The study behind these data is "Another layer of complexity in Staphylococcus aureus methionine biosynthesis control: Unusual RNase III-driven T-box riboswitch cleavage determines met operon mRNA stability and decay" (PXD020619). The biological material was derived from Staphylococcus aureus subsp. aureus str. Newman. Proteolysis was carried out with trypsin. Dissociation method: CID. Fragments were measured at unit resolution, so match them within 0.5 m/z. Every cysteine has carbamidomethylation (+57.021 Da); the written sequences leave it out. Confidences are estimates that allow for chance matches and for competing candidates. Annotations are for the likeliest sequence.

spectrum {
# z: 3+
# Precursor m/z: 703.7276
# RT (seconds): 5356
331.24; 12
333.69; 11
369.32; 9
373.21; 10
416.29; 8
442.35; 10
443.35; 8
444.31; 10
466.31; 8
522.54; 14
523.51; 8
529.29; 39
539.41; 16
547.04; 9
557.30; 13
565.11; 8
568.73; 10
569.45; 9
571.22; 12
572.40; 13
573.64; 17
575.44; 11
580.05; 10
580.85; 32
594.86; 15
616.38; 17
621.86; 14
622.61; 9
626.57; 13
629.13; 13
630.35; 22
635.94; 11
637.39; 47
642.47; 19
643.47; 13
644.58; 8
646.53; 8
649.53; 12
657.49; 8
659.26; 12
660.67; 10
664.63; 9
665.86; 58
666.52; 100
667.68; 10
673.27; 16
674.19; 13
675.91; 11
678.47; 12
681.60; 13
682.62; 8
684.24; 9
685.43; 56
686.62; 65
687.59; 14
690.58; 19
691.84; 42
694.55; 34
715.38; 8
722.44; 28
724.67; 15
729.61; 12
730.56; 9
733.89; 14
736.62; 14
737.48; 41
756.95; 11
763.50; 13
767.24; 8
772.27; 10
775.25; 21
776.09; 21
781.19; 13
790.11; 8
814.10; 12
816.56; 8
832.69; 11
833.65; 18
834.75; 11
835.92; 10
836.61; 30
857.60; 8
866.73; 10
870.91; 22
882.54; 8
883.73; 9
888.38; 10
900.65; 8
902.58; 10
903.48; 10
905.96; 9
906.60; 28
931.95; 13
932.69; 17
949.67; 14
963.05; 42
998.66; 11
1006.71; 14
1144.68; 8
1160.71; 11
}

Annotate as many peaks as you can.
y6 (666.52) | b12++ (637.39) | y18++ or b19++ (963.05) | y7 (737.48) | b7 (694.55) | b11++ (580.85) | y8 (836.61) | b14++ (722.44) | y17++ (906.60) | y9 (949.67) | b8-H2O (763.50) | y15++ (814.10) | y19++ (998.66) | y14++ (756.95) | b11 (1160.71) | y6 13C (667.68) | y5 (569.45) | b4 (369.32) | b5-NH3 (466.31)

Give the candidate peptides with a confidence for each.
1. IALANNPSHLEIVAPVVEGR(+10.01) [99%]

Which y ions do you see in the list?
y5, y6, y7, y8, y9, y14, y15, y17 and y19.

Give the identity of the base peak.
That peak, m/z 666.52, is y6: the last 6 residues (PVVEGR), charge 1+.

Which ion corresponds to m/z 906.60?
m/z 906.60 = y17++; the last 17 residues (ANNPSHLEIVAPVVEGR), charge 2+.

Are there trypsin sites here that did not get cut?
Count: 0.